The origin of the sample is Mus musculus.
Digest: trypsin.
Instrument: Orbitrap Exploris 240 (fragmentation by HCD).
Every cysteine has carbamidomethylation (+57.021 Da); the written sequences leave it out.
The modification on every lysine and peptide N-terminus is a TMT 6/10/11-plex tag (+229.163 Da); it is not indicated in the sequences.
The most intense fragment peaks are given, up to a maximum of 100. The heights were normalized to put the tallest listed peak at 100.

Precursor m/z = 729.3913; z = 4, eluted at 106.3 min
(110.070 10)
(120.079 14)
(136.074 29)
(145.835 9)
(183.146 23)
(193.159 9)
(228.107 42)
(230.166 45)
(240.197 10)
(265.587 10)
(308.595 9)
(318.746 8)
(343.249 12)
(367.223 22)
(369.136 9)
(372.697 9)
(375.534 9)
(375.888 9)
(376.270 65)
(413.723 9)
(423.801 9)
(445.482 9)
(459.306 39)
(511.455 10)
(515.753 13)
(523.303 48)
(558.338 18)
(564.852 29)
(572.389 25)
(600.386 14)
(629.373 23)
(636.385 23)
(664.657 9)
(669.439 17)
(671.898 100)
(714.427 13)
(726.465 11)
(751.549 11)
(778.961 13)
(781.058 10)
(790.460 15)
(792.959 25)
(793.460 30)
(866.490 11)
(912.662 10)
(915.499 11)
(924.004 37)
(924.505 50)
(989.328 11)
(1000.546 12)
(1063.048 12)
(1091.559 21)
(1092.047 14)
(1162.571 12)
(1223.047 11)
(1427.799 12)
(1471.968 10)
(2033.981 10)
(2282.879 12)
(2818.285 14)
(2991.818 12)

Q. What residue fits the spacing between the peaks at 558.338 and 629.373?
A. A difference of 71.035 is observed; it matches alanine (A), residue mass 71.037.

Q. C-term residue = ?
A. Lysine (K)

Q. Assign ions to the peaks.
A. y(1) at 376.270; y(2) at 523.303; y(3) at 636.385; y(4)^2 at 367.223; y(5) at 790.460; b(1) at 343.249; b(3) at 558.338; b(4) at 629.373; b(7)^2 at 564.852; b(9)^2 at 671.898; b(11)^2 at 792.959; b(12)^2 at 866.490; b(13)^2 at 924.004; b(15)^2 at 1063.048; b(16)^2 at 1091.559; y(2)-CH4SO at 459.306; y(3)-CH4SO at 572.389; y(4)-CH4SO at 669.439; y(5)-CH4SO at 726.465; b(13)-NH3^2 at 915.499; immonium F at 120.079; immonium Y at 136.074; tag ion at 230.166; b(11)^2 M+1 at 793.460; b(13)^2 M+1 at 924.505

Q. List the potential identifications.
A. ISQAAAKVDIEFDYDGPLM[+15.9949]K
ID confidence: near certain